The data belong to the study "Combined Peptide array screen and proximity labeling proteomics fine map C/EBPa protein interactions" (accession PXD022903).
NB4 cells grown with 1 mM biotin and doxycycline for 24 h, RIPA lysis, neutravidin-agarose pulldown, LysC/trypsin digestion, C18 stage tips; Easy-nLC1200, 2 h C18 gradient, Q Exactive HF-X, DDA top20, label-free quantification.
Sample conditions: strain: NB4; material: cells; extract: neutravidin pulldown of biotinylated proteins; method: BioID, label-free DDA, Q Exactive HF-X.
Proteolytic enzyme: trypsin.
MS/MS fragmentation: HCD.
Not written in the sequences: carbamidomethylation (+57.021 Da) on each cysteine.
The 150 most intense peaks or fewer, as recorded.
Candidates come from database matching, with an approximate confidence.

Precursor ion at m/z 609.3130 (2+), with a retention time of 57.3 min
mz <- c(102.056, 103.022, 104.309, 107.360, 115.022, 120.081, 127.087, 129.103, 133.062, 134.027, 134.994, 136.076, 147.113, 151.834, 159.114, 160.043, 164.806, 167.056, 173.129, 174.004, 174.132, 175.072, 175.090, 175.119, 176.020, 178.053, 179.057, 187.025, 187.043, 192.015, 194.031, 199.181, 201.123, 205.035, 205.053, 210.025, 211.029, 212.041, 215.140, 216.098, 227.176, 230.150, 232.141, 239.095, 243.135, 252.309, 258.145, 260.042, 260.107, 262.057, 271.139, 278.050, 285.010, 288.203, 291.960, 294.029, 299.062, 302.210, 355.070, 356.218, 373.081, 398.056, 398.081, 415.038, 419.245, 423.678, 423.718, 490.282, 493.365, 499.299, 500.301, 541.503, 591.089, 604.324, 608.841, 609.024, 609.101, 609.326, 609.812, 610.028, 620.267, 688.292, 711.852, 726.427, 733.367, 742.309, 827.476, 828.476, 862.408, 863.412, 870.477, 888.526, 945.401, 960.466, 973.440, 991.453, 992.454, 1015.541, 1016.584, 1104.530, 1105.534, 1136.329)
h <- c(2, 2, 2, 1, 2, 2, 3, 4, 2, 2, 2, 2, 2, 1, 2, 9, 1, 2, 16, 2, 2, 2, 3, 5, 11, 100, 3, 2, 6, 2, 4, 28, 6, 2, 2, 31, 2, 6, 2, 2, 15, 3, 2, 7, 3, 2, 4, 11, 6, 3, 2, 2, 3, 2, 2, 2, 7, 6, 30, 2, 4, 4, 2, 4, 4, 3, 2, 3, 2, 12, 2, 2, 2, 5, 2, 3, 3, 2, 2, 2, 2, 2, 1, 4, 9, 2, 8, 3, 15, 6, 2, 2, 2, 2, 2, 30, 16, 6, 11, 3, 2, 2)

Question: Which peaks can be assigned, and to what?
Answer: 175.12 = y1, 288.20 = y2, 419.25 = y3, 490.28 = y4, 604.32 = y5, 733.37 = y6, 862.41 = y7, 991.45 = y8, 1104.53 = y9, 227.18 = b2, 356.22 = b3, 973.44 = y8-H2O, 199.18 = a2, 102.06 = immonium E, 863.41 = y7 iso1, 992.45 = y8 iso1, 1105.53 = y9 iso1

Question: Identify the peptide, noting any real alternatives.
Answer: {"LLEEENAMLR": "confident"}

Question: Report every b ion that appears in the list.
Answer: b2 and b3.

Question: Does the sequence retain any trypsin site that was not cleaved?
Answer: No.

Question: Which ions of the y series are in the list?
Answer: y1, y2, y3, y4, y5, y6, y7, y8 and y9.